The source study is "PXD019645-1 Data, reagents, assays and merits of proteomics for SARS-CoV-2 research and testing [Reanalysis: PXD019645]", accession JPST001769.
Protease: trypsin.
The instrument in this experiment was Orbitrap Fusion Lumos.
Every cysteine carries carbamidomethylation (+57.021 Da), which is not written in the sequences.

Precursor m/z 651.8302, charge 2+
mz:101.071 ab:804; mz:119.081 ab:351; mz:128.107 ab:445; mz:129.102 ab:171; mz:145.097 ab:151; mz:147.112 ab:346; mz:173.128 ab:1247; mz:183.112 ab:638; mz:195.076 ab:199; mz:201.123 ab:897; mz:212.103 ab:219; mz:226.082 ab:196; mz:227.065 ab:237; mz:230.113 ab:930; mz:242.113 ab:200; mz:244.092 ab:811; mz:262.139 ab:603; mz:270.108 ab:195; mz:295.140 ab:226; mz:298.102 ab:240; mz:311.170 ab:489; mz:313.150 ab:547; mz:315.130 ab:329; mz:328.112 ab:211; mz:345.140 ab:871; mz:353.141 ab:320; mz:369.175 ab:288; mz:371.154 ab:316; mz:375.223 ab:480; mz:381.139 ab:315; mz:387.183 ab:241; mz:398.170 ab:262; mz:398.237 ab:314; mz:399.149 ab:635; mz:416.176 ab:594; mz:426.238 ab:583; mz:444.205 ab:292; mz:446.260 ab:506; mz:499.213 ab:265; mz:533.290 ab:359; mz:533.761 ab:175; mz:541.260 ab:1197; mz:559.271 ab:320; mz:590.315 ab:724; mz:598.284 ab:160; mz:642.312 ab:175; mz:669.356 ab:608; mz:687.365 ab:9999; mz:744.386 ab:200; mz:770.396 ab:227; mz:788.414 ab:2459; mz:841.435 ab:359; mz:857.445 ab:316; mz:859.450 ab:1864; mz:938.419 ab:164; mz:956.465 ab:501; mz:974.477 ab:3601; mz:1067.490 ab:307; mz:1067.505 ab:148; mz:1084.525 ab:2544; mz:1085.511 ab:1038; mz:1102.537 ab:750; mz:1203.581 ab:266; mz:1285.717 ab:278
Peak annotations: 147.112 is y1 +K | 262.139 is y2 +D | 375.223 is y3 +L | 446.260 is y4 +A | 533.290 is y5 +S | 590.315 is y6 +G | 687.365 is y7 +P | 788.414 is y8 +T | 859.450 is y9 +A | 974.477 is y10 +D | 1102.537 is y11 +Q | 1203.581 is y12 +T | 201.123 is b2 +VT | 444.205 is b4 +QD | 129.102 is y1-H2O | 669.356 is y7-H2O | 770.396 is y8-H2O | 841.435 is y9-H2O | 956.465 is y10-H2O | 1084.525 is y11-H2O | 1085.511 is y11-NH3 | 183.112 is b2-H2O | 311.170 is b3-H2O | 598.284 is b6-H2O | 173.128 is a2 | 212.103 is TQ-H2O internal | 230.113 is TQ internal | 242.113 is PGS internal | 244.092 is QD internal | 313.150 is PGSA internal | 315.130 is QDA internal | 345.140 is TQD internal | 416.176 is TQDA internal | 541.260 is PGSALD internal | 101.071 is imm. Q
Best candidate: VTQDATPGSALDK (very high, 99%)
Elemental formula: C54H91N15O22; Monoisotopic mass: 1301.6463 Da; Cleavages seen: 12 of 12; Observed mass: 1301.646 Da; Residues whose order the peaks leave open: none